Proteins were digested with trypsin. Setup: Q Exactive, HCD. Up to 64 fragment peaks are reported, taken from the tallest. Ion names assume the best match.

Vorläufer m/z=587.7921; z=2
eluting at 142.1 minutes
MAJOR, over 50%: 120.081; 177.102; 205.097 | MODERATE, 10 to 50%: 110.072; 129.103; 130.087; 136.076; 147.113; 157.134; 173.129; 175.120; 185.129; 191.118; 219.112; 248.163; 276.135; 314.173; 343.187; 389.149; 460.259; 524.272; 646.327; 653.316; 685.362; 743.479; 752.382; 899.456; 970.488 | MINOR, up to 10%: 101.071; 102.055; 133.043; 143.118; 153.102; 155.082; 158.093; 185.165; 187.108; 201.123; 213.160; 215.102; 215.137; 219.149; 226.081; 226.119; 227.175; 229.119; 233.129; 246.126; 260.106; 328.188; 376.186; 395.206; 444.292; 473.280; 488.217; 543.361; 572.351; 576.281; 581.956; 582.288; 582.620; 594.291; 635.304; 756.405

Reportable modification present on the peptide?
The answer is no.

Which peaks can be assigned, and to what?
  147.113 y_1
  248.163 y_2
  524.272 y_4
  653.316 y_5
  752.382 y_6
  899.456 y_7
  970.488 y_8
  205.097 b_2
  276.135 b_3
  129.103 y_1-H2O
  130.087 y_1-NH3
  635.304 y_5-H2O
  177.102 a_2
  191.118 FA-CO internal
  201.123 VE-CO internal
  219.112 FA internal
  229.119 VE internal
  376.186 FVE internal
  102.055 imm. E
  120.081 imm. F

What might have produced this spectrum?
GFAFVEFETK
Assignment confidence: very strong, 99%

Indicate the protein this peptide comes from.
La-related protein 7 (LARP7, Q4G0J3, Homo sapiens), residues 167 to 176; the same sequence is also encoded elsewhere (other genes: 23).

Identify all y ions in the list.
y1, y2, y4, y5, y6, y7 and y8.

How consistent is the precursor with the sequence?
Calculated m/z: 587.7926; error: -0.8 ppm.

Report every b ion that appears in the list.
b2 and b3.